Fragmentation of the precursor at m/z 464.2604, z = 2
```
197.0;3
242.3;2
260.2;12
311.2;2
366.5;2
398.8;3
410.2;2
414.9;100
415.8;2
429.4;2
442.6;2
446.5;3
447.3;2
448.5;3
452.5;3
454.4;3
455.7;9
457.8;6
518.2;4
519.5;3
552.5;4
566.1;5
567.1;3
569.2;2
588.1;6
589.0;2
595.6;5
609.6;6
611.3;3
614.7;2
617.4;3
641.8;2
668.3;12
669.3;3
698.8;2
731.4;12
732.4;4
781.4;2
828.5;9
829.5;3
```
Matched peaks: 260.2 -> y2 +LK, 518.2 -> y4 +EE, 617.4 -> y5 +V, 731.4 -> y6 +N, 828.5 -> y7 +P, 414.9 -> y7++, 197.0 -> b2 +VP, 311.2 -> b3 +N, 410.2 -> b4 +V, 668.3 -> b6 +EE, 781.4 -> b7 +L, 669.3 -> b6 M+1, 732.4 -> y6 M+1, 829.5 -> y7 M+1
Suggested sequence: VPNVEELK (near certain)
Mods: none
Molecular formula: C41H70N10O14
Calculated mass: 926.5073 Da
Precursor mass error: -1.1 ppm
Intensity explained: 67%
Cleavages seen: 6 of 7
Neutral mass: 926.506 Da

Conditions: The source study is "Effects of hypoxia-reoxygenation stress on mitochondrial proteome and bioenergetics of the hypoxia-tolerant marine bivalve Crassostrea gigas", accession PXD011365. The biological source of the sample is Magallana gigas. Conditions of this sample: material: gill mitochondria; extract: phosphoprotein-enriched mitochondrial proteins. Cleaved with trypsin. The fragment scans are low resolution (about ±0.5 m/z).